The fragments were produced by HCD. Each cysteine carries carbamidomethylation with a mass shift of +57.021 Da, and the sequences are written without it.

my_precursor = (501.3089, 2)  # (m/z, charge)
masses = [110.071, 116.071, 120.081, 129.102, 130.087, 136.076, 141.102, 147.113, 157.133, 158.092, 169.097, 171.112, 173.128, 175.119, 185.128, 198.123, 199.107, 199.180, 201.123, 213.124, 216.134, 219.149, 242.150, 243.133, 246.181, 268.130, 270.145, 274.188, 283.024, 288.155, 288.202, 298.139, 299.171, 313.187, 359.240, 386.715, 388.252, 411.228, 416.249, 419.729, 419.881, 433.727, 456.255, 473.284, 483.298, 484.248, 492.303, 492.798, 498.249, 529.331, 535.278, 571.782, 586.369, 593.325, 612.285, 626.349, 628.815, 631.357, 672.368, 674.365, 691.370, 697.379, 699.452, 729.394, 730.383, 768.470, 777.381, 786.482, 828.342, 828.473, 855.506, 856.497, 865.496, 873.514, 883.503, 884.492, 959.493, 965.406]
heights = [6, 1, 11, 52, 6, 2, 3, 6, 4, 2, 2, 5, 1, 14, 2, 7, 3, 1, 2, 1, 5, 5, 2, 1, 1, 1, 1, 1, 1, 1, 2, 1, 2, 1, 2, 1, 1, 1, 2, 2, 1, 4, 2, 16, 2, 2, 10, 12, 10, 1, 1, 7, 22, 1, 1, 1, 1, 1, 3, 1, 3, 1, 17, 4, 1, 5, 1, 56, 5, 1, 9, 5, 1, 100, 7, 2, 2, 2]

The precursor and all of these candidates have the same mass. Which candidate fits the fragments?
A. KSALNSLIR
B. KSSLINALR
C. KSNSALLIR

Best fit: B

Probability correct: 99%
Annotation:
157.133,internal-AL-CO
158.092,y1-NH3
173.128,internal-SL-CO
175.119,y1
185.128,internal-AL
198.123,b2-H2O
199.107,b2-NH3
201.123,internal-SL
216.134,b2
270.145,internal-SSL-H2O
288.155,internal-SSL
288.202,y2
299.171,internal-INA
313.187,b6-H2O²⁺
359.240,y3
388.252,a4
416.249,b4
456.255,y4-NH3
473.284,y4
492.303,p-H2O²⁺
492.798,p-NH3²⁺
529.331,b5
586.369,y5
626.349,b6-NH3
699.452,y6
768.470,y7-H2O
786.482,y7
855.506,y8-H2O
856.497,y8-NH3
873.514,y8